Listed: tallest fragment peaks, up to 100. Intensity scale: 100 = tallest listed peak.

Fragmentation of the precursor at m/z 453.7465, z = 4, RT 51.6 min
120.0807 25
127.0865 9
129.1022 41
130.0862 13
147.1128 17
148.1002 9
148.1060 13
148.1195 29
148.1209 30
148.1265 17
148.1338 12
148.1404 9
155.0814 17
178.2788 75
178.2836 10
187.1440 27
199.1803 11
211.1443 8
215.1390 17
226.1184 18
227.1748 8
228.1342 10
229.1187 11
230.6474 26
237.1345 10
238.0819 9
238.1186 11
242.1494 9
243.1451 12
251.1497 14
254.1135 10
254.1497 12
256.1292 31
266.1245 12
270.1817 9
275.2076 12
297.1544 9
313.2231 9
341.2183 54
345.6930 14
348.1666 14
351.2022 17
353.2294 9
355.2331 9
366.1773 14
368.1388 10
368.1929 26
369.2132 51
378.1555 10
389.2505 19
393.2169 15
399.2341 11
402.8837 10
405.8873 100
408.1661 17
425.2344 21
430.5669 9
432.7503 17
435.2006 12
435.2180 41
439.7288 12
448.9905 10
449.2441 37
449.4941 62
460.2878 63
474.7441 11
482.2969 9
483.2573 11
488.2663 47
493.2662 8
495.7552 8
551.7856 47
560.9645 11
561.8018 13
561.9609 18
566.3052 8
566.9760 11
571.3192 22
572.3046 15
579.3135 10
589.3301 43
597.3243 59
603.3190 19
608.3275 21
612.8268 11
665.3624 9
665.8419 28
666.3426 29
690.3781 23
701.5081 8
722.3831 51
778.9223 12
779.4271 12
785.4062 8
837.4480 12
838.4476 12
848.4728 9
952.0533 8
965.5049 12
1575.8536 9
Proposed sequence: PGTLLDIHQFTEANKK [0.99]
Molecular formula: C81H130N22O25 | Matched intensity: 66% | Species: Bacillus subtilis
Peak assignments:
ion	m/z
y1	147.1128
y2	275.2076
y3	389.2505
y4	460.2878
y4^2+	230.6474
y5	589.3301
y6	690.3781
y6^2+	345.6930
y7	837.4480
y8	965.5049
y8^2+	483.2573
y9^2+	551.7856
y9^3+	368.1929
y10^2+	608.3275
y10^3+	405.8873
y11^2+	665.8419
y12^2+	722.3831
y13^2+	778.9223
y15^3+	572.3046
b2	155.0814
b3	256.1292
b4	369.2132
b5	482.2969
b6	597.3243
b9^2+	488.2663
b10^2+	561.8018
y1-H2O	129.1022
y1-NH3	130.0862
y5-H2O	571.3192
y8-NH3^2+	474.7441
b3-H2O	238.1186
b4-H2O	351.2022
b6-H2O	579.3135
b11-H2O^2+	603.3190
a2	127.0865
a3	228.1342
a4	341.2183
prec-H2O^4+	449.2441
prec-NH3^4+	449.4941
internal TL-CO	187.1440
internal LL-CO	199.1803
internal TL	215.1390
internal LL	227.1748
internal LD	229.1187
internal NK	243.1451
internal IH	251.1497
internal HQ	266.1245
internal DIH	366.1773
imm. F	120.0807
y11^2+ 13C	666.3426
y13^2+ 13C	779.4271
y7 13C	838.4476

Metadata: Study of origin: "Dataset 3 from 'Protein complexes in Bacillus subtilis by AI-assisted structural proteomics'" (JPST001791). Source organism: Bacillus subtilis subsp. subtilis str. 168. Cells crosslinked in suspension with DSSO, lysed; soluble proteome fractionated by protein SEC into pools; tryptic digestion; crosslinked peptides enriched by SCX and separated by peptide SEC; Orbitrap Fusion Lumos or Q Exactive HF LC-MS/MS. Enzyme used for proteolysis: trypsin. Instrument = Orbitrap Fusion Lumos.